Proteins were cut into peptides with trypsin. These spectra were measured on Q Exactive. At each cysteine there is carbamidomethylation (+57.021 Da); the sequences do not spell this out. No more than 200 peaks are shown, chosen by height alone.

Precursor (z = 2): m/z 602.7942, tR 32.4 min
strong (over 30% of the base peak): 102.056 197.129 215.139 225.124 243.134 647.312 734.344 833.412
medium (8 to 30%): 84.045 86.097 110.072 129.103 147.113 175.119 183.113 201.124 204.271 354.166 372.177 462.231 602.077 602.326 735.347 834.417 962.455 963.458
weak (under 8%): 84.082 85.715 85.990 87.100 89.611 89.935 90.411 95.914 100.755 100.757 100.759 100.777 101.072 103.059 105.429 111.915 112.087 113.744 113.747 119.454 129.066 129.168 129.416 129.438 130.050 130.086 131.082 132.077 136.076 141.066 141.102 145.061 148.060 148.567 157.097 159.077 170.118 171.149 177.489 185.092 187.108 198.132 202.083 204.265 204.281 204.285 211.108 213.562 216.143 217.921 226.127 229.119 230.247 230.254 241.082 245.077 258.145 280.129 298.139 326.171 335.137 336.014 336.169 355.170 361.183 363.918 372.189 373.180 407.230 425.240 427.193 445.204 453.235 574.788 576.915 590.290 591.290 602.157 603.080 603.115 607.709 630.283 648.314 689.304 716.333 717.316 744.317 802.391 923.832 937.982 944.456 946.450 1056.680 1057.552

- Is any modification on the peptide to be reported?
  Modifications to report: none.

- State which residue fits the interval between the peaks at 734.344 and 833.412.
  Here the gap is 99.068, a match for valine (V) with its residue mass of 99.068.

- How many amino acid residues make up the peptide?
  The peptide is 11 residues long.

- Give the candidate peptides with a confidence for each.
  ELEVSGQTGER (99%)

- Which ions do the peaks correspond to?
  84.045 (imm E-H2O); 86.097 (imm L/I); 87.100 (imm L/I M+1); 101.072 (imm Q); 102.056 (a1); 103.059 (a1 M+1); 112.087 (imm R-NH3); 131.082 (int TG-CO); 141.066 (int TG-H2O); 145.061 (int SG); 159.077 (int TG); 175.119 (y1); 187.108 (int VS); 201.124 (int EV-CO); 211.108 (int EV-H2O); 215.139 (a2); 216.143 (a2 M+1); 225.124 (b2-H2O); 226.127 (b2-H2O M+1); 229.119 (int EV); 243.134 (b2); 354.166 (b3-H2O); 355.170 (b3-H2O M+1); 361.183 (y3); 372.177 (b3); 372.189 (int VSGQ); 373.180 (b3 M+1); 445.204 (y4-NH3); 453.235 (b4-H2O); 462.231 (y4); 590.290 (y5); 591.290 (y5 M+1); 630.283 (y6-NH3); 647.312 (y6); 648.314 (y6 M+1); 716.333 (y7-H2O); 717.316 (y7-NH3); 734.344 (y7); 735.347 (y7 M+1); 833.412 (y8); 834.417 (y8 M+1); 962.455 (y9); 963.458 (y9 M+1)

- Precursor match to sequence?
  Calculated m/z 602.7938 implies an error of +0.6 ppm.

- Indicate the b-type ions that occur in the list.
  b2 and b3.